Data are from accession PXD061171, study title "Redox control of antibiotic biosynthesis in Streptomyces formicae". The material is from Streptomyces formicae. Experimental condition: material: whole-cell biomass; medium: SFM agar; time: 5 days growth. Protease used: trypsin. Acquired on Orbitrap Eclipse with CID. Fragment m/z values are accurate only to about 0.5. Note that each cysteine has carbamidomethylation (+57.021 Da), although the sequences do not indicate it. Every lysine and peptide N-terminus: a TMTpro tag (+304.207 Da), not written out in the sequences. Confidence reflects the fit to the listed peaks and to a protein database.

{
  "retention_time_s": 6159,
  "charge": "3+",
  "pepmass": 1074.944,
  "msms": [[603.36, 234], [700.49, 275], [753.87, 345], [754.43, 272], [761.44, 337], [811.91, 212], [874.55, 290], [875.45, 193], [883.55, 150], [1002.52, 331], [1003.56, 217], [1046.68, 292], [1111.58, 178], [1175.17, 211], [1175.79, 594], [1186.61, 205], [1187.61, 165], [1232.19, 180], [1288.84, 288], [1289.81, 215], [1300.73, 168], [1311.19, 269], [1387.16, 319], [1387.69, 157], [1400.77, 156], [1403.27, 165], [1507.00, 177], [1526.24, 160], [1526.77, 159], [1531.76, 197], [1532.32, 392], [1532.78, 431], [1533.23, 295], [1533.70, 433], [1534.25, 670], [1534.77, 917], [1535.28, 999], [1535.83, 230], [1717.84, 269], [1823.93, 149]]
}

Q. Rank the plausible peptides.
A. NALSALGAALNVSDDAFLEYKK 0.99

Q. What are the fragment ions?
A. 883.55 y2 | 1046.68 y3 | 1175.79 y4 | 1288.84 y5 | 1507.00 y7 | 753.87 y7^2 | 1823.93 y10 | 1111.58 y14^2 | 1175.17 y16^2 | 1311.19 y19^2 | 1403.27 y21^2 | 603.36 b3 | 761.44 b5 | 874.55 b6 | 1002.52 b8 | 1186.61 b10 | 1300.73 b11 | 700.49 b12^2 | 1387.16 b21^2 | 875.45 b6 13C | 1003.56 b8 13C | 1187.61 b10 13C | 1289.81 y5 13C

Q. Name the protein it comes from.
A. Putative membrane protein (KY5_2045, A0A291Q6F1), residues 148 to 169.

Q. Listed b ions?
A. b3, b5, b6, b8, b10, b11, b12 and b21.

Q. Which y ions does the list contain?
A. y2, y3, y4, y5, y7, y10, y14, y16, y19 and y21.

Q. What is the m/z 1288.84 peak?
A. m/z 1288.84 is labelled y5, which refers to the last 5 residues (LEYKK), charge 1+.